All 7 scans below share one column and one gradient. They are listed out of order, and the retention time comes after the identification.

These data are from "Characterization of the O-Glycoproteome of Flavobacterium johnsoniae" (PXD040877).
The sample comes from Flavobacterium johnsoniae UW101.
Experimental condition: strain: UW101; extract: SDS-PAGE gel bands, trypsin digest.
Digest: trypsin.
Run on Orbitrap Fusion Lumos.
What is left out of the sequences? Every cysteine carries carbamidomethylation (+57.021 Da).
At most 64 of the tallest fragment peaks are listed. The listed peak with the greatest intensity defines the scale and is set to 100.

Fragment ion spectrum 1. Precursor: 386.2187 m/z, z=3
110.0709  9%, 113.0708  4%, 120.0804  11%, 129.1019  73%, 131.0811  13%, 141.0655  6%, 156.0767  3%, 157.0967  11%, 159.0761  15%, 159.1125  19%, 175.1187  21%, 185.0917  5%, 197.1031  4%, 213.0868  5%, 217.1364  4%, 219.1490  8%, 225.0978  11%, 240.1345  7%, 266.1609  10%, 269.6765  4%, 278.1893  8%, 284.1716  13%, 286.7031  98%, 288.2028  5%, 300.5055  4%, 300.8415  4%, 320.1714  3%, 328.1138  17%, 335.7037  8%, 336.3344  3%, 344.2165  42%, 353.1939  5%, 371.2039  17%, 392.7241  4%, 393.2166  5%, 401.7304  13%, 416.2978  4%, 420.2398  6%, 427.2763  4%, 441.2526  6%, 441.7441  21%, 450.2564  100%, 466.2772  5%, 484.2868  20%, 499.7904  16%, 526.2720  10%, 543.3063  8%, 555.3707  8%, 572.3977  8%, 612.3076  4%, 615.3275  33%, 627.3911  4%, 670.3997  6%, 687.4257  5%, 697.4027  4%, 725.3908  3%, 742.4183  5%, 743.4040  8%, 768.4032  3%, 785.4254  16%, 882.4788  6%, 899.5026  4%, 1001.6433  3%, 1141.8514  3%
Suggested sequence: ASVPDDKRLR
ID confidence: almost certain, 99%
Fragment ions: 450.2564: y7^2, 286.7031: y4^2, 344.2165: y5^2, 441.7441: y7-17^2, 175.1187: y1, 328.1138: internal PDD, 499.7904: y8^2, 785.4254: y6-17, 159.0761: b2, 401.7304: y6^2, 131.0811: a2, 278.1893: y4-17^2, 543.3063: y9^2, 335.7037: y5-17^2, 555.3707: y4-17, 572.3977: y4, 240.1345: b3-18, 141.0655: b2-18, 441.2526: y7-18^2, 882.4788: y7-17, 670.3997: y5-17, 185.0917: internal PD-28, 213.0868: internal PD, 687.4257: y5, 393.2166: y6-17^2, 288.2028: y2, 392.7241: y6-18^2, 612.3076: internal PDDKR, 300.8415: y7^3 13C, 899.5026: y7, 427.2763: y3-17, 300.5055: y7^3, 725.3908: internal PDDKRL
Recorded at 18.9 min

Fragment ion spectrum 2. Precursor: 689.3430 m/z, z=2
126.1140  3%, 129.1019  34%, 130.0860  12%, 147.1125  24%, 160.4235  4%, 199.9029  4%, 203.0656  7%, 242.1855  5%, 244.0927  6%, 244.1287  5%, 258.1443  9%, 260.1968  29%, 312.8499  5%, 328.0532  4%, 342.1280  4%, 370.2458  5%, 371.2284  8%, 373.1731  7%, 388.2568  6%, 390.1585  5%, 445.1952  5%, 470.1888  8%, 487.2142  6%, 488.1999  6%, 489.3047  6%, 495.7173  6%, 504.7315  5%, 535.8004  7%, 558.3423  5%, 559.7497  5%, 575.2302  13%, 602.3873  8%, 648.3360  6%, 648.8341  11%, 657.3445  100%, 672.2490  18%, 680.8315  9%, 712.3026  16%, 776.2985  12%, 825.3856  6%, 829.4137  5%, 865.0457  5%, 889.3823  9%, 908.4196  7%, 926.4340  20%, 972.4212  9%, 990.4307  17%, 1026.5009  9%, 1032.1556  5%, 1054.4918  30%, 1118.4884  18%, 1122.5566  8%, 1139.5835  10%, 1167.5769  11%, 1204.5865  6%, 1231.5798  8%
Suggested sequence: NENRM[+15.9949]DLTQLK
ID confidence: almost certain, 99%
Fragment ions: 657.3445: prec-64^2, 129.1019: y1-18, 1054.4918: b9-64, 260.1968: y2, 147.1125: y1, 926.4340: b8-64, 1118.4884: b9, 990.4307: b8, 712.3026: b6-64, 130.0860: y1-17, 776.2985: b6, 1167.5769: b10-64, 889.3823: b7, 972.4212: b8-18, 680.8315: prec-17^2, 602.3873: y5, 371.2284: y3-17, 1231.5798: b10, 388.2568: y3, 825.3856: b7-64, 495.7173: b8^2, 489.3047: y4, 244.0927: b2, 559.7497: b9^2, 242.1855: y2-18, 445.1952: b7^2, 370.2458: y3-18
Recorded at 21.7 min

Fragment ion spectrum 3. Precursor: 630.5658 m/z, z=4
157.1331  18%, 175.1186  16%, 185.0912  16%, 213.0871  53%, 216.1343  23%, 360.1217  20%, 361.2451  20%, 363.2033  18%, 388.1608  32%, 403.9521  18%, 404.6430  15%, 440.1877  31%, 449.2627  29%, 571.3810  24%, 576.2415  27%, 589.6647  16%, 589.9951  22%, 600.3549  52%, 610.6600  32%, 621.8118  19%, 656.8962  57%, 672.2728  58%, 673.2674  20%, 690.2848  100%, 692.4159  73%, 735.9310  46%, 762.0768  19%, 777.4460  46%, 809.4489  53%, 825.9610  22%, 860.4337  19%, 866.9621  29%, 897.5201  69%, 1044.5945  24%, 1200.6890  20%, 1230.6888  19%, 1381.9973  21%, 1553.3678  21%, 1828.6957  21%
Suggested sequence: SYHTSNPDM[+15.9949]SALTLEREPITLK
ID confidence: almost certain, 99%
Fragment ions: 690.2848: b6, 692.4159: y12^2, 672.2728: b6-18, 656.8962: y11^2, 809.4489: y14^2, 213.0871: internal PD, 600.3549: y10^2, 735.9310: y13^2, 777.4460: y14-64^2, 610.6600: y16^3, 388.1608: b3, 440.1877: internal HTSN, 866.9621: y15^2, 576.2415: b5, 571.3810: y5, 361.2451: y3, 360.1217: internal PDM[+15.9949], 185.0912: internal PD-28
Recorded at 33.8 min

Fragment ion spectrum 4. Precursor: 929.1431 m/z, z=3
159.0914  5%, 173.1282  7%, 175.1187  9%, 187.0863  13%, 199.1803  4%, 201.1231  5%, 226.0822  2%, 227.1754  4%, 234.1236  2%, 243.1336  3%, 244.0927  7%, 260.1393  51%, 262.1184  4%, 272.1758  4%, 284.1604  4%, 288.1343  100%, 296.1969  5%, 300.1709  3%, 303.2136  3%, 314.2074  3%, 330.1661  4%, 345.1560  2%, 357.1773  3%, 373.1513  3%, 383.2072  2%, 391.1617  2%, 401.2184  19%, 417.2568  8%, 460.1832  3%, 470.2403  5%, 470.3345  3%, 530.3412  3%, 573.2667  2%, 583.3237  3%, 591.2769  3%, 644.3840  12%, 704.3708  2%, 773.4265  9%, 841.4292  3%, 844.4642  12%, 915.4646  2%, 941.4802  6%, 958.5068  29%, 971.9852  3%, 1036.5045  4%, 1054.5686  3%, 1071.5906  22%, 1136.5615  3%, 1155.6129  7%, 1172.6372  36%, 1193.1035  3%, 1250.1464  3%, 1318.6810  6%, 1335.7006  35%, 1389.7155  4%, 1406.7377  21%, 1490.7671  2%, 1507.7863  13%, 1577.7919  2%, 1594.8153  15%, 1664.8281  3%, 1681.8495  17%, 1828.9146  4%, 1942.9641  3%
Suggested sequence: TWILSIENFSSTAYTLNAENINKR
ID confidence: almost certain, 99%
Fragment ions: 288.1343: b2, 260.1393: a2, 1172.6372: y10, 1335.7006: y11, 958.5068: y8, 1071.5906: y9, 1406.7377: y12, 401.2184: b3, 1681.8495: y15, 1594.8153: y14, 1507.7863: y13, 844.4642: y7, 644.3840: y5, 175.1187: y1, 773.4265: y6, 417.2568: y3, 173.1282: internal LS-28, 244.0927: internal EN, 1155.6129: y10-17, 941.4802: y8-17, 1318.6810: y11-17, 201.1231: internal LS, 159.0914: W immonium, 296.1969: internal ILS-18, 227.1754: internal IL, 1036.5045: y18^2, 199.1803: internal IL-28, 272.1758: internal WI-28, 262.1184: internal NF, 1828.9146: y16, 330.1661: internal SIE, 1389.7155: y12-17, 303.2136: y2, 1664.8281: y15-17, 314.2074: internal ILS, 243.1336: internal IE, 530.3412: y4, 1054.5686: y9-17, 357.1773: internal IEN, 1136.5615: y20^2, 841.4292: y15^2, 971.9852: y17^2, 1942.9641: y17, 1193.1035: y21^2, 583.3237: b5-18, 373.1513: internal ENF-18, 300.1709: internal WI, 391.1617: internal ENF, 1577.7919: y14-17, 1490.7671: y13-17, 383.2072: b3-18, 234.1236: internal NF-28, 226.0822: internal EN-18
Recorded at 44.5 min

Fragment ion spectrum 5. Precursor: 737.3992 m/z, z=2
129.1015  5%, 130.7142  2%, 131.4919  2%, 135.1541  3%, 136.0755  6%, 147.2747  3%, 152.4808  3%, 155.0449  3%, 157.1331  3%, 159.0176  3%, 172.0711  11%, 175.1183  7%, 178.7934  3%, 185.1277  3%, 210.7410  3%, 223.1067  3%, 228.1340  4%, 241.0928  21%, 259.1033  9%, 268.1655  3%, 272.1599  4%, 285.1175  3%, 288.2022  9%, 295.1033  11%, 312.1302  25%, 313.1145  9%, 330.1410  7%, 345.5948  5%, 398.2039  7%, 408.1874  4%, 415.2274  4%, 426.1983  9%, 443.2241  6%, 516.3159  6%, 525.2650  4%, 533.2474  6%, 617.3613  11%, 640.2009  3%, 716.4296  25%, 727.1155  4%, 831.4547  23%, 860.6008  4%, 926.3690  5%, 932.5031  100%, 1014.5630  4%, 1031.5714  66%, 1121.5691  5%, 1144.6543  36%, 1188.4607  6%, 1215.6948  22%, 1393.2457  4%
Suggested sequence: NGSALVTDVTVELR
ID confidence: almost certain, 99%
Fragment ions: 932.5031: y8, 1031.5714: y9, 1144.6543: y10, 312.1302: b4-18, 716.4296: y6, 831.4547: y7, 1215.6948: y11, 241.0928: b3-18, 617.3613: y5, 172.0711: b2, 288.2022: y2, 313.1145: b4-17, 426.1983: b5-17, 259.1033: b3, 175.1183: y1, 330.1410: b4, 443.2241: b5, 516.3159: y4, 415.2274: a5, 272.1599: internal SAL, 525.2650: b6-17, 185.1277: internal AL, 157.1331: internal AL-28, 155.0449: b2-17
Recorded at 38.8 min

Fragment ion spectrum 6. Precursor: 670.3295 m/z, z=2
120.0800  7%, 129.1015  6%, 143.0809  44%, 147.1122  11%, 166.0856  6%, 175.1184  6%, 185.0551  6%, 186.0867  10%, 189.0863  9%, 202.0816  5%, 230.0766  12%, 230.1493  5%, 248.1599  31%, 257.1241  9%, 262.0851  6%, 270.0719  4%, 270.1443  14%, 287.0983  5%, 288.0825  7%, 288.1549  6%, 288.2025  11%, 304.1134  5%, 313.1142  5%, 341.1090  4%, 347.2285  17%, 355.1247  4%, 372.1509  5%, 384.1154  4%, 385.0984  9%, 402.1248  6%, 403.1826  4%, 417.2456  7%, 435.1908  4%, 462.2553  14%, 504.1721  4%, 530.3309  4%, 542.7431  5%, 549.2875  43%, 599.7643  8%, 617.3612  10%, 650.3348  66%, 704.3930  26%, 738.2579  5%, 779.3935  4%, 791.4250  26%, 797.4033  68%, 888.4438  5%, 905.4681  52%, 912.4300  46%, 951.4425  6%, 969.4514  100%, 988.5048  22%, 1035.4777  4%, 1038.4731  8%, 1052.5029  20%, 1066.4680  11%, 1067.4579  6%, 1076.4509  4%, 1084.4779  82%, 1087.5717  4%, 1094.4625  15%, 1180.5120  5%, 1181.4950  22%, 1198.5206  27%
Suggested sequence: TSVM[+15.9949]NSSSIELR
ID confidence: almost certain, 99%
Fragment ions: 905.4681: y8, 704.3930: y6, 791.4250: y7, 988.5048: y9-64, 1052.5029: y9, 270.1443: b3-18, 288.2025: y2, 617.3612: y5, 189.0863: b2, 417.2456: y3, 288.1549: b3, 175.1184: y1, 888.4438: y8-17, 530.3309: y4, 1087.5717: y10-64, 435.1908: b4, 1035.4777: y9-17
Recorded at 25.1 min

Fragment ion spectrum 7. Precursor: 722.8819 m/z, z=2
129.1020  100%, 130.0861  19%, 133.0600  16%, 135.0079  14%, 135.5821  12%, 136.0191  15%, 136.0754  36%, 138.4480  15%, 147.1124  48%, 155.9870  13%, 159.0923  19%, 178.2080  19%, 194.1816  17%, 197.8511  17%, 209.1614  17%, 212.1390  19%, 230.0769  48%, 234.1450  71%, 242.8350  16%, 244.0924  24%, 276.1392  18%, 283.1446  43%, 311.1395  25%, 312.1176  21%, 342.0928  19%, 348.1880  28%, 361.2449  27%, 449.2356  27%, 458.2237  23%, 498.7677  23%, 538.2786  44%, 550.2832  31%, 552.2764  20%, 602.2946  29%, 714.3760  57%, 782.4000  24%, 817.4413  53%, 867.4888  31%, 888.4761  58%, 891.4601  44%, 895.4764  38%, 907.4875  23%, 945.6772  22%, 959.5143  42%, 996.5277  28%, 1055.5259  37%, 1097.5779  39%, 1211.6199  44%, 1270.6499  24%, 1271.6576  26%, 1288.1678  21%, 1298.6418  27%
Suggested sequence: FYARPFITTNSK
ID confidence: almost certain, 99%
Fragment ions: 129.1020: y1-18, 234.1450: y2, 714.3760: prec-17^2, 147.1124: y1, 1211.6199: b10, 538.2786: b4, 283.1446: a2, 1097.5779: b9, 895.4764: b7, 136.0754: Y immonium, 867.4888: a7, 550.2832: y5, 996.5277: b8, 348.1880: y3, 449.2356: y4, 1298.6418: b11, 1271.6576: a11 13C, 311.1395: b2, 782.4000: b6, 1270.6499: a11, 907.4875: y8, 498.7677: b8^2, 130.0861: y1-17
Recorded at 27.3 min